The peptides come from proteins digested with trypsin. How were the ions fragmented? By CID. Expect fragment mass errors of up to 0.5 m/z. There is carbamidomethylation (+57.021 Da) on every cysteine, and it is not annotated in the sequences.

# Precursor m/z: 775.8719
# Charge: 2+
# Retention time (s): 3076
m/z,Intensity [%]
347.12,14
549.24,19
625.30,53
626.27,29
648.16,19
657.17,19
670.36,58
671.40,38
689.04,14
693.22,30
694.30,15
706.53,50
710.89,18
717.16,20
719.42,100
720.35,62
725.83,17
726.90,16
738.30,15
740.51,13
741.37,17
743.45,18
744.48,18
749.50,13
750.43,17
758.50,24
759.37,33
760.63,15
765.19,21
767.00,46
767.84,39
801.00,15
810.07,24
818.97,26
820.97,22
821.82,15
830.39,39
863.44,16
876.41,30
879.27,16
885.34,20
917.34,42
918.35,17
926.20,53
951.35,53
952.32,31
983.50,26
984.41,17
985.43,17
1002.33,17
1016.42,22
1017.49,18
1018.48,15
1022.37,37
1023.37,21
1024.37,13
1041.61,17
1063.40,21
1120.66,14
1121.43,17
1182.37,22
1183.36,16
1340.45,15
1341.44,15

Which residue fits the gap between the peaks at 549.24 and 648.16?
The step is 98.92; valine (V) has residue mass 99.07 and matches it.

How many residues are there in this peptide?
The peptide has 15 residues.

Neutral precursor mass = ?
It comes to 1549.729 Da, via (m/z − 1.00728) × 2.

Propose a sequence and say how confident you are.
LPSACAGDMVMATVK [99%]

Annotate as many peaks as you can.
347.12 = y3, 549.24 = y5, 648.16 = y6, 657.17 = b7, 719.42 = y14 2+, 767.00 = parent-H2O 2+, 876.41 = y8-H2O, 885.34 = b9-H2O, 951.35 = y9, 952.32 = y9 isotope, 1002.33 = b10, 1022.37 = y10, 1023.37 = y10 isotope, 1182.37 = y11, 1183.36 = y11 isotope, 1340.45 = y13, 1341.44 = y13 isotope

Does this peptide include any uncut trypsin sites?
Missed sites: 0.